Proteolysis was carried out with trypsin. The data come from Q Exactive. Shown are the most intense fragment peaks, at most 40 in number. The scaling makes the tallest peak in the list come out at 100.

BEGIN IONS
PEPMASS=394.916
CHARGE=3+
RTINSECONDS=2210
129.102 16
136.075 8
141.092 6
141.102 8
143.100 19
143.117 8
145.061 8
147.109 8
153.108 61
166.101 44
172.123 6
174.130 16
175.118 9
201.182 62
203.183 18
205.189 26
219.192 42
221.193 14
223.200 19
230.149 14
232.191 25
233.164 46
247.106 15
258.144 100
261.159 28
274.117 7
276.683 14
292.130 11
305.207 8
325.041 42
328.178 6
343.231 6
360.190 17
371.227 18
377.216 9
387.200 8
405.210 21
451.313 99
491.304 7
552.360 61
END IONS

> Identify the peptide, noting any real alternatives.
SGIIFITK(+304.21) - 0.95

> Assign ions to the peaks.
258.144 [b3], 451.313 [y1], 552.360 [y2], 371.227 [b4], 276.683 [y2++], 230.149 [a3], 145.061 [b2], 343.231 [a4]